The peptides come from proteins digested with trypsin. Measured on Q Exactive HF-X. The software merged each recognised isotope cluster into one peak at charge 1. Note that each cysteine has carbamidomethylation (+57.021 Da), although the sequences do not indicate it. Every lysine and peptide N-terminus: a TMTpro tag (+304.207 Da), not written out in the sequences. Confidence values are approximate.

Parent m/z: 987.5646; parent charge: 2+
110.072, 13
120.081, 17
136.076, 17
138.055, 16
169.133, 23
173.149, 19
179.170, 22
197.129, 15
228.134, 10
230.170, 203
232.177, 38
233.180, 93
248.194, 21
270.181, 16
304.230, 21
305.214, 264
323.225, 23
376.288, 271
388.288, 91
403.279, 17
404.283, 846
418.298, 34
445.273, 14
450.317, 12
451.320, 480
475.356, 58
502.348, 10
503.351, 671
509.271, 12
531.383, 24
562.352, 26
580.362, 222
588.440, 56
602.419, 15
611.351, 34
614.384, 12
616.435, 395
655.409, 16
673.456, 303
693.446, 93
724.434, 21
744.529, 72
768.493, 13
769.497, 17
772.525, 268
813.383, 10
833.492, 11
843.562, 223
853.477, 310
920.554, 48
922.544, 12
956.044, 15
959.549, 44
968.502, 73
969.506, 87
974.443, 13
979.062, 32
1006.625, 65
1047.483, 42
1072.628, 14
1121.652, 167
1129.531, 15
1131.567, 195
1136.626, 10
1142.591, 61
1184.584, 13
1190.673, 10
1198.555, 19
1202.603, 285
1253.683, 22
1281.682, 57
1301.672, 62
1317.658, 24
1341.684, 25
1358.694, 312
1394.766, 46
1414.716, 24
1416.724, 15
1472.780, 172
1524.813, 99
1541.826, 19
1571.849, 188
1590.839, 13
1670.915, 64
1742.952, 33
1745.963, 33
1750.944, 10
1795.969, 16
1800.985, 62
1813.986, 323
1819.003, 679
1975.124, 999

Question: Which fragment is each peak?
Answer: {"451.320": "y1 +K", "580.362": "y2 +E", "693.446": "y3 +L", "853.477": "y4 +C", "968.502": "y5 +D", "1131.567": "y6 +Y", "1202.603": "y7 +A", "1301.672": "y8 +V", "1358.694": "y9 +G", "404.283": "b1 +V", "503.351": "b2 +V", "616.435": "b3 +I", "673.456": "b4 +G", "772.525": "b5 +V", "843.562": "b6 +A", "1006.625": "b7 +Y", "1121.652": "b8 +D", "1281.682": "b9 +C", "1394.766": "b10 +L", "562.352": "y2-H2O", "1184.584": "y7-H2O", "376.288": "a1", "475.356": "a2", "588.440": "a3", "744.529": "a5", "1253.683": "a9", "228.134": "int. GVA", "270.181": "int. VIG", "136.076": "Imm-Y", "305.214": "whole tag", "969.506": "y5 isotope"}

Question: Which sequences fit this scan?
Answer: VVIGVAYDCLEK
Confidence: 99%
Also possible: none found

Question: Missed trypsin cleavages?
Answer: Count: 0.